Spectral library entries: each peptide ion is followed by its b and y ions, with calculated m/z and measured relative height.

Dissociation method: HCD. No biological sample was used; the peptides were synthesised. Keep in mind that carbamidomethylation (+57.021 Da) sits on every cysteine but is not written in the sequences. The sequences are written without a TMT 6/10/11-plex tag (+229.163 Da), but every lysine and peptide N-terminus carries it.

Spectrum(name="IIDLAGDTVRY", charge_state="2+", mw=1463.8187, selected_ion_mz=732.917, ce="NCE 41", ms2=[(182.081, 2, "y1"), (327.166, 2, "y5^2"), (338.182, 8, "y2"), (343.254, 53, "b1"), (437.251, 8, "y3"), (456.338, 19, "b2"), (538.298, 67, "y4"), (571.365, 100, "b3"), (642.380, 5, "b10^2"), (653.325, 3, "y5"), (684.449, 42, "b4"), (710.347, 6, "y6"), (755.486, 20, "b5"), (781.384, 9, "y7"), (812.508, 11, "b6"), (894.468, 55, "y8"), (927.535, 40, "b7"), (1009.495, 13, "y9"), (1028.583, 10, "b8"), (1122.579, 17, "y10"), (1127.651, 4, "b9")])

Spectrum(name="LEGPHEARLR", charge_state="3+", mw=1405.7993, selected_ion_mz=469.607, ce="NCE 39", ms2=[(175.119, 61, "y1"), (258.174, 59, "y4^2"), (288.203, 12, "y2"), (322.696, 2, "y5^2"), (343.254, 18, "b1"), (382.219, 20, "b5^2"), (391.225, 4, "y6^2"), (439.751, 11, "y7^2"), (444.304, 11, "y3"), (446.740, 15, "b6^2"), (468.262, 57, "y8^2"), (472.297, 34, "b2"), (482.258, 4, "b7^2"), (515.341, 11, "y4"), (529.318, 100, "b3"), (532.783, 16, "y9^2"), (560.309, 19, "b8^2"), (644.384, 12, "y5"), (763.430, 8, "b5"), (781.443, 8, "y6"), (892.473, 6, "b6")])

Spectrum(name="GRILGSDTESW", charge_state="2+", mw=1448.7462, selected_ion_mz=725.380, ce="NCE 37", ms2=[(205.097, 31, "y1"), (287.192, 2, "b1"), (292.129, 25, "y2"), (363.745, 1, "b5^2"), (407.261, 3, "b6^2"), (443.293, 7, "b2"), (464.774, 100, "b7^2"), (515.298, 13, "b8^2"), (556.377, 1, "b3"), (579.819, 42, "b9^2"), (623.335, 20, "b10^2"), (669.461, 2, "b4"), (726.482, 2, "b5"), (813.514, 3, "b6"), (928.541, 36, "b7"), (1029.589, 7, "b8"), (1158.632, 16, "b9"), (1245.664, 4, "b10")])

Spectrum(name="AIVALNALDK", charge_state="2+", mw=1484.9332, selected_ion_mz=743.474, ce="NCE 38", ms2=[(301.207, 90, "b1"), (376.276, 100, "y1"), (414.291, 75, "b2"), (491.303, 19, "y2"), (513.360, 46, "b3"), (584.397, 40, "b4"), (604.387, 10, "y3"), (675.424, 10, "y4"), (697.481, 16, "b5"), (789.467, 15, "y5"), (811.524, 11, "b6"), (882.561, 9, "b7"), (902.551, 11, "y6"), (973.588, 15, "y7"), (995.645, 4, "b8"), (1072.656, 11, "y8"), (1110.672, 8, "b9"), (1185.740, 5, "y9")])